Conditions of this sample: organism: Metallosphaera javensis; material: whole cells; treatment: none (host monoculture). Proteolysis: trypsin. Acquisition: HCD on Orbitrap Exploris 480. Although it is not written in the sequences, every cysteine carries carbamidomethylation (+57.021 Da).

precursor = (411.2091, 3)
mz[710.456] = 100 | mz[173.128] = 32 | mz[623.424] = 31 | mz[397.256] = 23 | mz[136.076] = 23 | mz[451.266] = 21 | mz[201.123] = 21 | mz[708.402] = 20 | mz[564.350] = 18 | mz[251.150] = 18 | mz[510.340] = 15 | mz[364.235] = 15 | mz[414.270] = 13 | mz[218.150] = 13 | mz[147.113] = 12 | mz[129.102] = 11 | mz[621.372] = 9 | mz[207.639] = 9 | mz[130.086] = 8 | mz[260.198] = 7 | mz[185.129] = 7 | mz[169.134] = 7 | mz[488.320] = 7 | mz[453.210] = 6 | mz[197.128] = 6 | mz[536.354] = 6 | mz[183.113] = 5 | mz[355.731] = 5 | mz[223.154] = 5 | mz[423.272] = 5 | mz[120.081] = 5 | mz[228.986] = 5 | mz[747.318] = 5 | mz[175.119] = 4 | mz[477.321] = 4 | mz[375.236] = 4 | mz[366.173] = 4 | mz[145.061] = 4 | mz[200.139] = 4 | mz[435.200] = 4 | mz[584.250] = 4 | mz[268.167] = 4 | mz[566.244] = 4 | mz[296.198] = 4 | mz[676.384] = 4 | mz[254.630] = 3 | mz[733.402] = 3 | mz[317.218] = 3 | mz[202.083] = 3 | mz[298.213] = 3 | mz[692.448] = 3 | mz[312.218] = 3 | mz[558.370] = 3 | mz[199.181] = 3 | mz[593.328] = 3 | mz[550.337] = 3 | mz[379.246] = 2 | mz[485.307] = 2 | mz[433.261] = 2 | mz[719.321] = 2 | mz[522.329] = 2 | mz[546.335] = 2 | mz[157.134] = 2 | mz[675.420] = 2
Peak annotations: 129.102 -> y1-H2O | 130.086 -> y1-NH3 | 136.076 -> Y immonium | 147.113 -> y1 | 200.139 -> y2-H2O | 201.123 -> a2 | 207.639 -> y4(2+) | 218.150 -> y2 | 268.167 -> internal APV | 317.218 -> y3 | 366.173 -> b3 | 414.270 -> y4 | 435.200 -> b4-H2O | 453.210 -> b4 | 485.307 -> y5 | 566.244 -> b5-H2O | 584.250 -> b5 | 719.321 -> a6 | 747.318 -> b6
Proposed sequence: DLHSMYAPVAK
Est. probability: 99%
Elemental formula: C55H86N14O16S
Precursor error: -1.0 ppm
Explained intensity: 26%
Stretches of unproven order: D1-H3